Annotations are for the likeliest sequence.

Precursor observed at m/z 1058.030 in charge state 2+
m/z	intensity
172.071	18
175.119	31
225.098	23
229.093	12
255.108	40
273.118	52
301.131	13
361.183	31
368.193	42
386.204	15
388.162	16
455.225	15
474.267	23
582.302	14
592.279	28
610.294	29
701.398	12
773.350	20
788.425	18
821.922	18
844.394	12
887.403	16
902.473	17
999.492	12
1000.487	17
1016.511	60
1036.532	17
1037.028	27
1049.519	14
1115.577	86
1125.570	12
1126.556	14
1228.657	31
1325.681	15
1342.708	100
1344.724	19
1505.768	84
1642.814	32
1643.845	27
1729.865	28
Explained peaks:
175.119 y1
361.183 y3
474.267 y4
701.398 y6
788.425 y7
902.473 y8
1016.511 y9
1115.577 y10
1228.657 y11
1342.708 y12
1505.768 y13
1642.814 y14
821.922 y14++
1729.865 y15
172.071 b2
273.118 b3
386.204 b4
610.294 b6
773.350 b7
887.403 b8
1000.487 b9
999.492 y9-NH3
1325.681 y12-NH3
255.108 b3-H2O
368.193 b4-H2O
455.225 b5-H2O
592.279 b6-H2O
582.302 a6
1049.519 precursor-NH3++
225.098 int. SH
229.093 int. NN
301.131 int. HY
388.162 int. SHY
Proposed peptides:
  [Carbamyl]-GATLSHYNIVNNSNILGER - 0.99
Modified residues: carbamylation on the N-terminus; Formula: C89H143N29O31; Calculated mass: 2114.0505 Da; Intensity explained: 89%; Protein: Medium-chain acyl-CoA ligase ACSF2, mitochondrial (ACSF2, Q96CM8); Species: Homo sapiens; Observed mass: 2114.045 Da; Order taken from the database: G1-A2, N14-I15, G17-E18

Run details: The sample derives from Homo sapiens. Sample details: material: lung tissue; clinical group: lung squamous cell carcinoma tumor; method: label-free LC-MS/MS, Q Exactive, basic reversed-phase fractionation; fraction: bRPLC fraction 03. Digestion enzyme: trypsin. Fragmentation: HCD.